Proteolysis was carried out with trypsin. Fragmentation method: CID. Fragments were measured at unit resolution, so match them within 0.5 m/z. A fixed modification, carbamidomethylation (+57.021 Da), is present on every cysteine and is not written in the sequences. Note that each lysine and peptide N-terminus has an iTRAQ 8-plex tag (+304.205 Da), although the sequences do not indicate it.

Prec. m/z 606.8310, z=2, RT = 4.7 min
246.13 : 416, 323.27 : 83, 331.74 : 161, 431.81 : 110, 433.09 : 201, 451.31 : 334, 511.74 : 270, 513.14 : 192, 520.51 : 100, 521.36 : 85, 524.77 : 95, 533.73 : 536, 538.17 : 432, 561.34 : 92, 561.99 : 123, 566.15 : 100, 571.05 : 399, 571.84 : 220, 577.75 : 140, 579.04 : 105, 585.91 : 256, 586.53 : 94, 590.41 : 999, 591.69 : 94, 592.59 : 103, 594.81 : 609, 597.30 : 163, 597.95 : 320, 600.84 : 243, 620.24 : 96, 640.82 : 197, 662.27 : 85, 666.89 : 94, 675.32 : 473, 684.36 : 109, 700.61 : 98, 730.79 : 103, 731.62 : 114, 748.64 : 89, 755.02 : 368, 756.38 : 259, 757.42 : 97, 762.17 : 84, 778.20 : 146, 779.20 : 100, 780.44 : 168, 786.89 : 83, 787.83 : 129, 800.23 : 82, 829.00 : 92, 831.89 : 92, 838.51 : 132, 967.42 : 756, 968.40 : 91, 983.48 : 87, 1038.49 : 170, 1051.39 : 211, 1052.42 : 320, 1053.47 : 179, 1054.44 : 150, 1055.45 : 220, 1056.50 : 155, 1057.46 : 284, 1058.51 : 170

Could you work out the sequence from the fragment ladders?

A neutral mass of 1211.647 Da follows from the precursor at m/z 606.8310 with charge 2+.

y series, C-terminal residue first, counted from water plus a proton (19.018):
y2 246.13: +227.11 = maybe A + R, or L/I + N, or Q + V; order not shown
y4 538.17: +292.04 = maybe E + Y; order not shown
y6 780.44: +242.27 = maybe E + L/I, or N + Q; order not shown
From: last y ion; to: whole peptide (MH+); difference: 432.21 = Q with the terminal +304.21

Start at 1.007 (a proton) and follow the b series from the N-terminus:
b1 433.09: +432.08 = Q with the terminal +304.21
b3 675.32: +242.23 = maybe E + L/I, or N + Q; order not shown
b4 838.51: +163.19 = Y
b5 967.42: +128.91 = E
b6 1038.49: +71.07 = A
Step from the last b ion to MH+ less water: 156.15 = R

Reading, N- to C-terminus: Q[242.23 Da]YEAR (unresolved stretches are given as masses).

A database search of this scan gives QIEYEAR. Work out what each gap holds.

IE weighs 242.127, for the gap of 242.23.
Calculated mass 1211.645 Da; observed 1211.647 Da.

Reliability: very strong
Fragment assignments: 246.13 is y2 | 538.17 is y4 | 780.44 is y6 | 433.09 is b1 | 675.32 is b3 | 838.51 is b4 | 967.42 is b5 | 1038.49 is b6 | 597.95 is prec-H2O 2+ | 968.40 is b5 isotope